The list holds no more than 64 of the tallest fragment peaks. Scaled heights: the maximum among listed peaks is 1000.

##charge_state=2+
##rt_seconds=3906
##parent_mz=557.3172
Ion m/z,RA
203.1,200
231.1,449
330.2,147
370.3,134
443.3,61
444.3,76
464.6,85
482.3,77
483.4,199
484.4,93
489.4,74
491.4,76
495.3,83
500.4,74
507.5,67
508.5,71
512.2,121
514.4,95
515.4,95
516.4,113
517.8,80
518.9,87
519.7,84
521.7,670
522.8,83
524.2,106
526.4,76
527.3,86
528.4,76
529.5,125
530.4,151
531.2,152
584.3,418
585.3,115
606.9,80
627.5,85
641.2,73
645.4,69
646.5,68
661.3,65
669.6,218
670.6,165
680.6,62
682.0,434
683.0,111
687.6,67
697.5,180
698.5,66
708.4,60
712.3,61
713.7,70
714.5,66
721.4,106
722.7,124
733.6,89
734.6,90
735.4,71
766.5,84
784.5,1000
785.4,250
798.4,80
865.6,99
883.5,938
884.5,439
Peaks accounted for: 370.3 y3, 483.4 y4, 584.3 y5, 697.5 y6, 784.5 y7, 883.5 y8, 231.1 b2, 330.2 b3, 530.4 b5, 680.6 y6-NH3, 766.5 y7-H2O, 865.6 y8-H2O, 512.2 b5-H2O, 203.1 a2, 585.3 y5 iso1, 698.5 y6 iso1, 785.4 y7 iso1, 884.5 y8 iso1
Top hit: TEVSLTLTNK[Label:13C(6)15N(2)] - 99%
Mods: a heavy SILAC label on K10
Elemental formula: C41[13C]6H84N10[15N]2O18
Precursor error: +2.7 ppm
Share of listed intensity explained: 50%
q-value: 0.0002
Source protein: Ras GTPase-activating-like protein IQGAP1 (IQGAP1, P46940)
Position in protein: 1359-1368
Taxon: Homo sapiens
Precursor neutral mass: 1112.620 Da

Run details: Origin (species): Homo sapiens. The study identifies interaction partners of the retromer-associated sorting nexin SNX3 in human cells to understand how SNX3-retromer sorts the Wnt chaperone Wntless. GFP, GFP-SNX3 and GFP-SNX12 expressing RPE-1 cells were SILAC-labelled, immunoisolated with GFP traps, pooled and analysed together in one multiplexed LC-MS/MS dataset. Recorded for this sample: strain: RPE-1; material: cell lysate; extract: GFP nanotrap immunoprecipitation; silac channels: GFP (light), GFP-SNX3 (medium), GFP-SNX12 (heavy). Proteolysis was carried out with trypsin. Fragmentation: CID; instrument: LTQ Orbitrap Velos. Fragment masses are of low resolution, good to about 0.5 m/z.